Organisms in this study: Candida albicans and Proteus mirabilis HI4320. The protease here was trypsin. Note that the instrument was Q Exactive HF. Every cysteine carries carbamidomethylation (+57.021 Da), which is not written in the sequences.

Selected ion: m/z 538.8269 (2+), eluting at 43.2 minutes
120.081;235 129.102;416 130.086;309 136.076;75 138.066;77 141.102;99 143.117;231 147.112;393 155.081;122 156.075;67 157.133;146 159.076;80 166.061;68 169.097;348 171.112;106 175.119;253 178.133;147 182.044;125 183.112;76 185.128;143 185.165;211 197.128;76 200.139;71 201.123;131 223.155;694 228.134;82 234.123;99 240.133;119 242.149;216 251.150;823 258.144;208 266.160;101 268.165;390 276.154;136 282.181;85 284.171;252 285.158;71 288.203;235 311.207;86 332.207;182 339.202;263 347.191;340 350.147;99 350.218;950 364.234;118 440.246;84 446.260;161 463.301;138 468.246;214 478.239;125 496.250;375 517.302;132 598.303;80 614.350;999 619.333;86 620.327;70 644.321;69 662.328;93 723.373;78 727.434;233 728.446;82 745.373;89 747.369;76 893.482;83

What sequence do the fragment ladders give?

Given a precursor m/z of 538.8269 and a charge of 2+, the neutral mass equals 1075.639 Da.

y ladder as read from the C-terminus, with water plus a proton (19.018) as the base:
y1 147.112: +128.094 = K
y2 276.154: +129.042 = E
y3 347.191: +71.037 = A
y4 446.260: +99.069 = V
y5 517.302: +71.042 = A
y6 614.350: +97.048 = P
y7 727.434: +113.084 = L/I
Mass difference, last y ion to MH+: 349.21 = unidentified residues

b ions, from the N-terminus, starting at a proton (1.007):
b(n) 350.218: +349.211 = unidentified residues
b(n) 463.301: +113.083 = L/I

From these steps alone: {349.211}LPAVAEK. Mass does not tell L from I, so L stands for either.

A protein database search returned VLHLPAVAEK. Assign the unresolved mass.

The gap of 349.211 is VLH, calculated 349.211.
The peptide's calculated mass is 1075.639 Da.

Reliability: 99%
Peaks accounted for:
  147.112 y1
  276.154 y2
  347.191 y3
  446.260 y4
  517.302 y5
  614.350 y6
  727.434 y7
  350.218 b3
  463.301 b4
  129.102 y1-18
  130.086 y1-17
  258.144 y2-18
  332.207 b3-18
  185.165 a2
  242.149 AVA internal
  268.165 PAV internal
  282.181 LPA internal
  339.202 PAVA internal
  364.234 LHL internal
  468.246 PAVAE internal